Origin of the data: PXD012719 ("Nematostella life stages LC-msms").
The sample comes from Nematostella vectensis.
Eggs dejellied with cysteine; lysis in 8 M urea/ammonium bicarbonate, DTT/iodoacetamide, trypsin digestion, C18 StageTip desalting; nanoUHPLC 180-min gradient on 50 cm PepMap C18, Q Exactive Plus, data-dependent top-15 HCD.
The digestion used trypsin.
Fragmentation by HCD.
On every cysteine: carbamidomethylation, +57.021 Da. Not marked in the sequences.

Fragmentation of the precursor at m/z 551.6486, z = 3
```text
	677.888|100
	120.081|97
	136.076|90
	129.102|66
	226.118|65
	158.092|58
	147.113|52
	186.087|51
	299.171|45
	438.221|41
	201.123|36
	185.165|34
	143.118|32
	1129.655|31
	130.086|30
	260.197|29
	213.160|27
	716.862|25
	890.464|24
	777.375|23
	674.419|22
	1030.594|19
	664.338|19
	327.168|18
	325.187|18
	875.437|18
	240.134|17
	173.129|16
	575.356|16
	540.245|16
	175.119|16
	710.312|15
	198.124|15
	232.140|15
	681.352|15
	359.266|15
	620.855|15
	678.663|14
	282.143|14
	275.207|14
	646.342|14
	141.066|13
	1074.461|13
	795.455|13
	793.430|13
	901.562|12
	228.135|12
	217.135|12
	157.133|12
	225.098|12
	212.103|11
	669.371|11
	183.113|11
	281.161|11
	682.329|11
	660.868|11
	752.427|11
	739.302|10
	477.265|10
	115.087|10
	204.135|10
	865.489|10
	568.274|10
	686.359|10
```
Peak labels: 147.113 -> y1 +K | 275.207 -> y2 +K | 575.356 -> y5 +NSV | 674.419 -> y6 +V | 1030.594 -> y9 +ENI | 1129.655 -> y10 +V | 677.888 -> y12 2+ +PQ | 186.087 -> b2 +NA | 299.171 -> b3 +L | 129.102 -> y1-H2O | 130.086 -> y1-NH3 | 620.855 -> y11-NH3 2+ | 669.371 -> y12-NH3 2+ | 281.161 -> b3-H2O | 282.143 -> b3-NH3 | 158.092 -> a2 | 325.187 -> internal-PQV | 568.274 -> internal-PQVEN | 681.352 -> internal-PQVENI
Peptide call: NALPQVENIVNSVKK (confident)
Modifications: none
Elemental formula: C72H125N21O23
Calculated mass: 1651.9257 Da
Intensity explained: 39%
Bond coverage: 8 of 14
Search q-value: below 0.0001
Neutral mass: 1651.924 Da